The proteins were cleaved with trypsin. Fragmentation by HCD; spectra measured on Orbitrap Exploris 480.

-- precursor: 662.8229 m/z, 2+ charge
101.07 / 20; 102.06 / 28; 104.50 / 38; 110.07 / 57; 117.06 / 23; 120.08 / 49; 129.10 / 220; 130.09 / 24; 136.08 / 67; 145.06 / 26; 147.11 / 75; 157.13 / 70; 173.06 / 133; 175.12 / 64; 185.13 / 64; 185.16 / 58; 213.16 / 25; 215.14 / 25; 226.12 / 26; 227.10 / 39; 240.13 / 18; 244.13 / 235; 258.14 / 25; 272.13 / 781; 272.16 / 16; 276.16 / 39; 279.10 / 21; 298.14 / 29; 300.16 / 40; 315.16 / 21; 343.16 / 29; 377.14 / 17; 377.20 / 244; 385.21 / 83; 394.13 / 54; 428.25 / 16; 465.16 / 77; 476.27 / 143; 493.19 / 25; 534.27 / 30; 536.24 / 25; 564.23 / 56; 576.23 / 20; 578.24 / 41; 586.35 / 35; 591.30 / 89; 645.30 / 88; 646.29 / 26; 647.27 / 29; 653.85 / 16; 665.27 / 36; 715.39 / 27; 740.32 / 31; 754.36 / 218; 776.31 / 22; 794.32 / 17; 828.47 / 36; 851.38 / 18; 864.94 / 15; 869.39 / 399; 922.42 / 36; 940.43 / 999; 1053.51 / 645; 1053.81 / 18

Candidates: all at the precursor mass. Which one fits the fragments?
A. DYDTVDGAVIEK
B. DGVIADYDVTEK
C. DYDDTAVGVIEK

Candidate B. How many b and y ions does each candidate match? 4 for A, 12 for B and 4 for C.

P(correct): 99%
Assignments: y1 = 147.11, y2 = 276.16, y3 = 377.20, y4 = 476.27, y5 = 591.30, y6 = 754.36, y7 = 869.39, y8 = 940.43, y9 = 1053.51, b2 = 173.06, b3 = 272.13, b4 = 385.21, y1-H2O = 129.10, y1-NH3 = 130.09, y2-H2O = 258.14, y7-H2O = 851.38, y8-H2O = 922.42, a2 = 145.06, a3 = 244.13, internal IA-CO = 157.13, internal IA = 185.13, internal VI-CO = 185.16, internal VI = 213.16, internal DY = 279.10, internal IAD = 300.16, internal DYD = 394.13, internal ADYD = 465.16, internal DYDV = 493.19, E immonium = 102.06, Y immonium = 136.08